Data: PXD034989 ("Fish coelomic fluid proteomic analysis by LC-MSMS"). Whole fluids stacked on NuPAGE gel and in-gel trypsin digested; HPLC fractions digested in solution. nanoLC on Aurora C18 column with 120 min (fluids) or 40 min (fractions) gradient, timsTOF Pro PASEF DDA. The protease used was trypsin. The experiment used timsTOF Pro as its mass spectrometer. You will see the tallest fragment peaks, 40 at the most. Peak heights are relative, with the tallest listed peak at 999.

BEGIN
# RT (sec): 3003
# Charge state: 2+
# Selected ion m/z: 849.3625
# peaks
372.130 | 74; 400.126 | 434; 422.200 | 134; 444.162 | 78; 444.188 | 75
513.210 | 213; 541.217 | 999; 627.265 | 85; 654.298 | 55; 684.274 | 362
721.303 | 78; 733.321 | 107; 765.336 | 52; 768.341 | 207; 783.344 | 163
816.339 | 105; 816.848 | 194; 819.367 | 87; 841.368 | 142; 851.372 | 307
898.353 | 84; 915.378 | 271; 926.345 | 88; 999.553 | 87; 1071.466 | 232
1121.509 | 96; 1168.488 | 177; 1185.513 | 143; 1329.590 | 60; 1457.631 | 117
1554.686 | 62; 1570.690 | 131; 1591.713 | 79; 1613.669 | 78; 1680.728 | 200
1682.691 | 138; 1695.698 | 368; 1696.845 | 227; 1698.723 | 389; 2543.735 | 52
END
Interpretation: (pyro)-QQC(cam)INGVM(ox)NLPHC(cam)Q
Estimated probability: 99%
Chemical formula: C68H108N22O23S3
Monoisotopic mass: 1696.7120 Da
Matched intensity: 53%
Bonds covered: 9 of 13
Peaks accounted for:
  372.13 a(3)
  400.13 b(3)
  444.16 y(3)
  513.21 b(4)
  541.22 y(4)
  654.30 y(5)
  684.27 b(6)
  721.30 y(12)-17(2+)
  765.34 b(7)-18
  768.34 y(6)
  783.34 b(7)
  898.35 y(7)-17
  915.38 y(7)
  1071.47 y(9)
  1121.51 y(10)-64
  1168.49 y(10)-17
  1185.51 y(10)